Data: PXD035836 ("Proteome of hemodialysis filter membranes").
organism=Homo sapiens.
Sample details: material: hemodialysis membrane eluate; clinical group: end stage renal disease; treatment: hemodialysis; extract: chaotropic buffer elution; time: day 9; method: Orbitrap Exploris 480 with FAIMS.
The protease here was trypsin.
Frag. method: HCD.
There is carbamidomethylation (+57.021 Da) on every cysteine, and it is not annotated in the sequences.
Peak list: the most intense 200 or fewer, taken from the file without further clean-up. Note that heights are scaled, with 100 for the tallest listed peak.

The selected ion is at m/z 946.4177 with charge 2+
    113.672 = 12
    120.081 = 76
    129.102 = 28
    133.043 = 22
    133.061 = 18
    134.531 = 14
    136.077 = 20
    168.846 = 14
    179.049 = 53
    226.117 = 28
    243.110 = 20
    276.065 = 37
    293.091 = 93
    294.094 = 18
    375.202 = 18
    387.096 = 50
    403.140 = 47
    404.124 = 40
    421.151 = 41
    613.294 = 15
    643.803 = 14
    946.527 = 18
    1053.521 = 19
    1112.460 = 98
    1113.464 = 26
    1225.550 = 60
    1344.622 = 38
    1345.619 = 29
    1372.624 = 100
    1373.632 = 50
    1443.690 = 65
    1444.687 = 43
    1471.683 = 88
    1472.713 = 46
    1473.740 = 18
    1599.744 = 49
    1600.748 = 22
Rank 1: FSTFDRDQDLFVQNC
Certainty: 90%
Runners-up: none close
PTMs: only the fixed ones; Elemental formula: C82H118N22O28S; Calculated monoisotopic mass: 1890.8207 Da; Precursor error: +0.1 ppm; Intensity explained: 78%; Protein: Microfibril-associated glycoprotein 4 (MFAP4, P55083); Organism: Homo sapiens; Precursor neutral mass: 1890.821 Da; Specificity: one end was not made by the enzyme; Residues the ladder does not order: F1-D9
Interpreted peaks:
* 1372.624 = b11+
* 1112.460 = b9+
* 293.091 = y2+
* 1471.683 = b12+
* 120.081 = immonium F
* 1443.690 = a12+
* 1225.550 = b10+
* 179.049 = y1+
* 1373.632 = b11+ isotope
* 1599.744 = b13+
* 403.140 = y3-H2O+
* 1444.687 = a12+ isotope
* 421.151 = y3+
* 404.124 = y3-NH3+
* 1344.622 = a11+
* 276.065 = y2-NH3+
* 1345.619 = a11+ isotope
* 1113.464 = b9+ isotope
* 1600.748 = b13+ isotope
* 133.043 = immonium C(cam)
* 243.110 = QN internal
* 294.094 = y2+ isotope
* 375.202 = FVQ internal